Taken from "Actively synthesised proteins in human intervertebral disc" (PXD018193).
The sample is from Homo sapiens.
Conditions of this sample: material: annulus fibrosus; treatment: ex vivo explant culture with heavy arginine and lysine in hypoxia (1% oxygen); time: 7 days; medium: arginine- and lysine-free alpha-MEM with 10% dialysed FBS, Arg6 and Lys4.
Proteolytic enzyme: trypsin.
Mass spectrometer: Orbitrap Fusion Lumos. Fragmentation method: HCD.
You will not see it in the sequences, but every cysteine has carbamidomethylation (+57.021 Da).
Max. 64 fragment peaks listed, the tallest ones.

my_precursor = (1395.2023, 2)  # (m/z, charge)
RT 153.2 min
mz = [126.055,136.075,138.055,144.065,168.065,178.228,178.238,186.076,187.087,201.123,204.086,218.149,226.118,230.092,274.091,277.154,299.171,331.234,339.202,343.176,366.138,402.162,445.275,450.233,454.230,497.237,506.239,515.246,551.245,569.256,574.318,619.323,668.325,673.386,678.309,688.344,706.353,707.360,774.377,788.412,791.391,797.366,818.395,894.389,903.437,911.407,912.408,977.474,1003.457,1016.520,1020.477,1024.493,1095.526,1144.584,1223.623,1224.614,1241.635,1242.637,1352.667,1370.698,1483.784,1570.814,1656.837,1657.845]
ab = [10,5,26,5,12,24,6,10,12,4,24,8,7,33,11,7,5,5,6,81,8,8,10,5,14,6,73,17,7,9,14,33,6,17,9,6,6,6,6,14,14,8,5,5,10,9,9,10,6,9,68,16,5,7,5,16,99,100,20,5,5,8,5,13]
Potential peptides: {"[Carbamyl]-WLYLSENALSSLQPGALDDVENLAK": 0.90}
Mods: carbamylation on the N-terminus
Formula: C124H193N31O42
Monoisotopic mass: 2788.3919 Da
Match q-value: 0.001
Source protein: Chondroadherin (CHAD, O15335)
Observed mass: 2788.390 Da
Order taken from the database: E6-A8, S10-Q13, G15-A16, A24-K25
Labelled peaks:
y(2): 218.149
y(3): 331.234
y(4): 445.275
y(5): 574.318
y(6): 673.386
y(7): 788.412
y(8): 903.437
y(9): 1016.520
y(11): 1144.584
y(12): 1241.635
y(16): 1656.837
b(1): 230.092
b(2): 343.176
b(3): 506.239
b(4): 619.323
b(5): 706.353
b(8): 1020.477
y(2)-NH3: 201.123
y(12)-H2O: 1223.623
y(12)-NH3: 1224.614
y(13)-NH3: 1352.667
b(5)-H2O: 688.344
b(8)-NH3: 1003.457
int QP: 226.118
int LY: 277.154
int NAL: 299.171
int LQP: 339.202
int SENA: 402.162
int PGALD: 454.230
int PGALDD: 569.256
imm. Y: 136.075
y(12) M+1: 1242.637